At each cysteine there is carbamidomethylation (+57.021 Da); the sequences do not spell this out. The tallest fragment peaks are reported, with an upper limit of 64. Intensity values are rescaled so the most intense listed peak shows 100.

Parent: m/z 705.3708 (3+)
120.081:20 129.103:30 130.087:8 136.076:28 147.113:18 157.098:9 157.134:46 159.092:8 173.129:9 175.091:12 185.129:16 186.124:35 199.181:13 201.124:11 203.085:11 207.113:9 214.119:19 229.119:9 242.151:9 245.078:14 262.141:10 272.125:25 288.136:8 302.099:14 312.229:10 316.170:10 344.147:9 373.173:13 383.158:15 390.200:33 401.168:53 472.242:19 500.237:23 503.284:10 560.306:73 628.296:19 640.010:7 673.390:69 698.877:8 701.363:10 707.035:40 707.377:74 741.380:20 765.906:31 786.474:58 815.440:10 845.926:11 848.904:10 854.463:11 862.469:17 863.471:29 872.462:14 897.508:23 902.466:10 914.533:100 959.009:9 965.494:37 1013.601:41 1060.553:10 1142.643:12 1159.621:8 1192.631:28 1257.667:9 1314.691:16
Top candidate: ALGENVGNSLVEEDKIDLAK, probability 0.90
Modifications: none
Formula: C90H152N24O34
Calculated monoisotopic mass: 2113.0903 Da
Precursor mass error: +0.1 ppm
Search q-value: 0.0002
Order not shown by the fragments: A1-L2, G7-L10, E12-A19
Fragment annotation:
m/z 129.103: y(1)-H2O
m/z 130.087: y(1)-NH3
m/z 147.113: y(1)
m/z 157.134: a(2)
m/z 185.129: b(2)
m/z 201.124: y(2)-NH3
m/z 242.151: b(3)
m/z 765.906: y(14)²⁺
m/z 815.440: y(15)²⁺
m/z 872.462: y(16)²⁺
m/z 965.494: y(18)²⁺
m/z 1060.553: y(9)
m/z 1159.621: y(10)

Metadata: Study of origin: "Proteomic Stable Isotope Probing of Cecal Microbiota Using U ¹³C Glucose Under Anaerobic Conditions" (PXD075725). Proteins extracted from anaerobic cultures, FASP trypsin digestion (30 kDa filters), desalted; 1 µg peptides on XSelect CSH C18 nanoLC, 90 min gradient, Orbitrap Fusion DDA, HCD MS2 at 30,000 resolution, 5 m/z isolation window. For digestion, trypsin was used. Spectra were acquired by HCD fragmentation; the instrument was Orbitrap Fusion Lumos.